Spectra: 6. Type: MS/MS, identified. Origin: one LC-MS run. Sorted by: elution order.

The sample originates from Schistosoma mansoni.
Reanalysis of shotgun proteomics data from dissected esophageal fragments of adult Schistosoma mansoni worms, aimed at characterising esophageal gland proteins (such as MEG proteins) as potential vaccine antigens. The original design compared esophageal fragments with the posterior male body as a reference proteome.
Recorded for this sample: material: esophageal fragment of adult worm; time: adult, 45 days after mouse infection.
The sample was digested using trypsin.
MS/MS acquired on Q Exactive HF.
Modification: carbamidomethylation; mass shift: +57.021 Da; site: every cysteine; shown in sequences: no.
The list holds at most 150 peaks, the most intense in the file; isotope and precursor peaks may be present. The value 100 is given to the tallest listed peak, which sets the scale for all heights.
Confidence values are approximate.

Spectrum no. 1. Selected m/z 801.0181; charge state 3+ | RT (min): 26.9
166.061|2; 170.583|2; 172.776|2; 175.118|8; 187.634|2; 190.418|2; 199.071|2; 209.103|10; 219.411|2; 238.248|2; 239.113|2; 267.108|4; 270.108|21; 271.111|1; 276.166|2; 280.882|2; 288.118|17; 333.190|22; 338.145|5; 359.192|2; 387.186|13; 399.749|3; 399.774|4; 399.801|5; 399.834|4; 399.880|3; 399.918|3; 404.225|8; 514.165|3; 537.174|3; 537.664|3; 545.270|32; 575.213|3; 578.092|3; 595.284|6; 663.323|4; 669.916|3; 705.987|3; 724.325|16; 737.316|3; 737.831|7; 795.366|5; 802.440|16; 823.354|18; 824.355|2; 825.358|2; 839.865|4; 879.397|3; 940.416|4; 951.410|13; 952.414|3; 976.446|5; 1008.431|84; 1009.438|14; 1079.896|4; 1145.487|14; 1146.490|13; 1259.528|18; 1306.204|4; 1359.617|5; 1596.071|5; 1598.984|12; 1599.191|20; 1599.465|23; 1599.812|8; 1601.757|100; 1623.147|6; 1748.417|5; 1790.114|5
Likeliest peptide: ASEVAHEATM[Oxidation]VNHGQCCVAGTR, probability 99%
Calculated mass: 2400.0369 Da
Backbone bonds with an ion: 15 of 21
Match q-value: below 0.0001
Source protein: Aldehyde dehydrogenase,putative (G4LWI3)
Peak labels: 175.118 (y1); 209.103 (internal AH); 239.113 (internal HE-CO); 267.108 (internal HE); 270.108 (b3-H2O); 271.111 (b3-H2O M+1); 276.166 (y2); 288.118 (b3); 333.190 (y3); 338.145 (internal AHE); 359.192 (a4); 387.186 (b4); 404.225 (y4); 595.284 (b6); 663.323 (y6); 724.325 (b7); 795.366 (b8); 823.354 (y7); 824.355 (y7 M+1); 825.358 (y7 M+2); 951.410 (y8); 952.414 (y8 M+1); 1008.431 (y9); 1009.438 (y9 M+1); 1145.487 (y10); 1146.490 (y10 M+1); 1259.528 (y11)

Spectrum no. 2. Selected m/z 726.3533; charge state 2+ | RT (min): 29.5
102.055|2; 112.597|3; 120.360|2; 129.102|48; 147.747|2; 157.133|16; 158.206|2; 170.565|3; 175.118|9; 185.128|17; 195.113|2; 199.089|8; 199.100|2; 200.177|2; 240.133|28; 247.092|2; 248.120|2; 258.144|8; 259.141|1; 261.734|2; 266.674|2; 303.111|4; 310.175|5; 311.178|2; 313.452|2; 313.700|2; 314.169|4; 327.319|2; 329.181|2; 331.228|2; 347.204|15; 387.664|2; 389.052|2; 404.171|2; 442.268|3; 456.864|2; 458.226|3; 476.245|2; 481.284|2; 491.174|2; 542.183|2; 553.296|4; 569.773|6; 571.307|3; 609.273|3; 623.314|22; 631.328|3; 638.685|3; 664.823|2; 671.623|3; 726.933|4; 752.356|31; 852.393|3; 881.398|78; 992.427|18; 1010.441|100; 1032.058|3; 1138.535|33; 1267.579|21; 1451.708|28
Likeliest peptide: LAEKEEEFEATR, probability 99%
Calculated mass: 1450.6940 Da
Backbone bonds with an ion: 9 of 11
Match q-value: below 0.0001
Peak labels: 102.055 (immonium E); 157.133 (a2); 175.118 (y1); 185.128 (b2); 240.133 (internal EK-H2O); 258.144 (internal EK); 259.141 (y2-NH3); 314.169 (b3); 329.181 (internal AEK); 347.204 (y3); 442.268 (b4); 458.226 (internal AEKE); 476.245 (y4); 553.296 (b5-H2O); 569.773 (y9++); 571.307 (b5); 623.314 (y5); 752.356 (y6); 881.398 (y7); 992.427 (y8-H2O); 1010.441 (y8); 1138.535 (y9); 1267.579 (y10)

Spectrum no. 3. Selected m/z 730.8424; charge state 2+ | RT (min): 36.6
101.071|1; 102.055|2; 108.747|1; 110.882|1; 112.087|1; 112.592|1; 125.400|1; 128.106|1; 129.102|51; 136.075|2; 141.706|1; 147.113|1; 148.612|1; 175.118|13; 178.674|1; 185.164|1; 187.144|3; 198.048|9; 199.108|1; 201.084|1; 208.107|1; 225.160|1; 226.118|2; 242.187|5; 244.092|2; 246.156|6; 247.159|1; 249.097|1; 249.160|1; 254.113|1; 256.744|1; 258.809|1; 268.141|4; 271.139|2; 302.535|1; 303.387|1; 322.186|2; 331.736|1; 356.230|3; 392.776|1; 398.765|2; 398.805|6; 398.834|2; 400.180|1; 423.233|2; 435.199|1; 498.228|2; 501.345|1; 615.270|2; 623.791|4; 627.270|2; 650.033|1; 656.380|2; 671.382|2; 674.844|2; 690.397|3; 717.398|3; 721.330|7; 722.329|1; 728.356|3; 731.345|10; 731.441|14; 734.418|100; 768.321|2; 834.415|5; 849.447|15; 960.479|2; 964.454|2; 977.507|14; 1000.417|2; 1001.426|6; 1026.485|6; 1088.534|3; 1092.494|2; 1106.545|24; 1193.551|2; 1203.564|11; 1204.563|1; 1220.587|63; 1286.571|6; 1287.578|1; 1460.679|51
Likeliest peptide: [Gln->pyro-Glu]-QRTEELSAQMER, probability 90%
Calculated mass: 1459.6725 Da
Backbone bonds with an ion: 7 of 11
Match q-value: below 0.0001
Source protein: Putative endophilin B1 (A0A3Q0KS21)
Peak labels: 101.071 (immonium Q); 102.055 (immonium E); 112.087 (immonium R-NH3); 175.118 (y1); 268.141 (b2); 435.199 (y3); 498.228 (b4); 627.270 (b5); 721.330 (y6); 722.329 (y6 M+1); 834.415 (y7); 1026.485 (b9); 1092.494 (y9); 1193.551 (y10); 1286.571 (b11); 1287.578 (b11 M+1); 1460.679 (parent)
Likely also present: IKNEQDPTLTFR, 2+, precursor 731.39. Ions: 242.187 (b2); 322.186 (y2); 356.230 (b3); 423.233 (y3); 728.356 (b6); 734.418 (y6); 849.447 (y7); 977.507 (y8); 1106.545 (y9); 1220.587 (y10)

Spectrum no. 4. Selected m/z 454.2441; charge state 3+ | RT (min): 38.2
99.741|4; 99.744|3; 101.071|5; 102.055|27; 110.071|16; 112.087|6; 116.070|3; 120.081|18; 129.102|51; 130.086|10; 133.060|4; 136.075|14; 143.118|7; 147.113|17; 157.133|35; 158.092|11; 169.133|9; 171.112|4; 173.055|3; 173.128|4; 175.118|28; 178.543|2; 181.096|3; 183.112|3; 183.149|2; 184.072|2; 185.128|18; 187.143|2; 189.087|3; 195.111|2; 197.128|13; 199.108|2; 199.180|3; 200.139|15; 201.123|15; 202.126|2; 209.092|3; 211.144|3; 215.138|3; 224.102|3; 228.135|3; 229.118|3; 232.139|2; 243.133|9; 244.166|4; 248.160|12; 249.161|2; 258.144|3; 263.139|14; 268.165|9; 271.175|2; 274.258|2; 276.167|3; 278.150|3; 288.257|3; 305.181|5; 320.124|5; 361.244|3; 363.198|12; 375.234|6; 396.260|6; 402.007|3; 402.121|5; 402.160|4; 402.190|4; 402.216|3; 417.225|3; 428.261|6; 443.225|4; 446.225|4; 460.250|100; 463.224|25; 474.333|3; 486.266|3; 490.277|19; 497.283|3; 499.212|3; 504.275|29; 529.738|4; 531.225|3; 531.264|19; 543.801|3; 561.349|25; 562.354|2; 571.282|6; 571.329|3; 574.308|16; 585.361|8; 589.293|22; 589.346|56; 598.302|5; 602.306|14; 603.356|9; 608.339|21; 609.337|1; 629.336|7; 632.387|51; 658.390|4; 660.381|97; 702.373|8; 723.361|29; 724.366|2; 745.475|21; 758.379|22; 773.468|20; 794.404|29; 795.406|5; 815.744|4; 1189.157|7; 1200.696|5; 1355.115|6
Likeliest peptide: RSALSNEVESLR, probability 90%
Calculated mass: 1359.7106 Da
Backbone bonds with an ion: 7 of 11
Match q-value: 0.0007
Source protein: Paramyosin (A0A3Q0KEE5)
Peak labels: 102.055 (immonium E); 112.087 (immonium R-NH3); 158.092 (b3++); 175.118 (y1); 271.175 (y2-NH3); 375.234 (y3); 428.261 (b4); 486.266 (y4-H2O); 497.283 (b5-H2O); 504.275 (y4); 629.336 (b6); 758.379 (b7)
Likely also present: RIYGVAIEPSTR, 3+, precursor 454.59. Ions: 276.167 (y2); 363.198 (y3); 460.250 (y4); 490.277 (b4); 589.293 (y5); 589.346 (b5); 660.381 (b6); 702.373 (y6); 773.468 (b7)

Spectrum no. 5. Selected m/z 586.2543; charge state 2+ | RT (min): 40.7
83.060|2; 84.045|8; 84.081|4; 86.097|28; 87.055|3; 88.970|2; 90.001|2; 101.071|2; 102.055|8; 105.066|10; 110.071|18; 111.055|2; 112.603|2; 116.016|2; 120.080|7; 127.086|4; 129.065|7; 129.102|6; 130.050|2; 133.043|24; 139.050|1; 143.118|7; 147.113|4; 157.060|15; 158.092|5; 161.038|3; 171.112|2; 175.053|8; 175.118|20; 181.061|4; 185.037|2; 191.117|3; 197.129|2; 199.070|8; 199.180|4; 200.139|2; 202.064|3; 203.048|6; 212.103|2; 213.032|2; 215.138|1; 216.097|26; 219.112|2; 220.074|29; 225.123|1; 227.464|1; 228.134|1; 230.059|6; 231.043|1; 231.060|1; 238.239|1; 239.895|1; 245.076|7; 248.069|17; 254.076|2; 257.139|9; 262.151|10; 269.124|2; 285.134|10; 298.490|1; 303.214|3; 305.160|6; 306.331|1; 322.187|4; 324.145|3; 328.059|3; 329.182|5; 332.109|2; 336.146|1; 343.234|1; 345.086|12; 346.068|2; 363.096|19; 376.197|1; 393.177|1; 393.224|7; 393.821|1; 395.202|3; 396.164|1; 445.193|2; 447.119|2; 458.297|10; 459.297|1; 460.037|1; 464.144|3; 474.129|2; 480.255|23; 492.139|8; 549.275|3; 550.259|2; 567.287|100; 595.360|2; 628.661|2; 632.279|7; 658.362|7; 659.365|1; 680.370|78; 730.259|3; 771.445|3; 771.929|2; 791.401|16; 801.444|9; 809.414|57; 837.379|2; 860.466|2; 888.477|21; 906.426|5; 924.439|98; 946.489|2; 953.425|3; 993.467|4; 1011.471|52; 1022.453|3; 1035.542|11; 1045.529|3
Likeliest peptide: CSDELSSAFR, probability 99%
Calculated mass: 1170.4975 Da
Backbone bonds with an ion: 9 of 9
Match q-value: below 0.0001
Peak labels: 84.045 (immonium E-H2O); 86.097 (immonium L/I); 102.055 (immonium E); 120.080 (immonium F); 133.043 (a1); 158.092 (y1-NH3); 175.118 (y1); 191.117 (internal AF-CO); 219.112 (internal AF); 220.074 (a2); 230.059 (b2-H2O); 231.060 (b2-H2O M+1); 245.076 (internal DE); 248.069 (b2); 305.160 (y2-NH3); 322.187 (y2); 332.109 (internal SDE); 345.086 (b3-H2O); 363.096 (b3); 376.197 (y3-NH3); 393.177 (internal SSAF); 393.224 (y3); 445.193 (internal SDEL); 464.144 (a4); 474.129 (b4-H2O); 480.255 (y4); 492.139 (b4); 549.275 (y5-H2O); 550.259 (y5-NH3); 567.287 (y5); 680.370 (y6); 791.401 (y7-H2O); 809.414 (y7); 906.426 (y8-H2O); 924.439 (y8); 993.467 (y9-H2O); 1011.471 (y9)

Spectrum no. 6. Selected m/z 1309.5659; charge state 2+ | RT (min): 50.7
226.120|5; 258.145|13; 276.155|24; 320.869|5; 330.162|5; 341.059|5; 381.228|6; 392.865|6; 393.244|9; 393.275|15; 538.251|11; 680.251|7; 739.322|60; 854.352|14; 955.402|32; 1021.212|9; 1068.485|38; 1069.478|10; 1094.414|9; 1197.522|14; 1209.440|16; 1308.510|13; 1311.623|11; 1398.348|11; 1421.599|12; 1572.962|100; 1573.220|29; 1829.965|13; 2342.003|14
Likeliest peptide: TGSGSSDGSDKDDVIELTDSNFDEK, probability 90%
Calculated mass: 2617.1151 Da
Backbone bonds with an ion: 9 of 24
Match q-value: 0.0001
Source protein: protein disulfide-isomerase (A0A3Q0KSZ2)
Peak labels: 258.145 (y2-H2O); 276.155 (y2); 538.251 (y4); 739.322 (y6); 854.352 (y7); 955.402 (y8); 1068.485 (y9); 1094.414 (b12); 1197.522 (y10); 1209.440 (b13); 1421.599 (b15)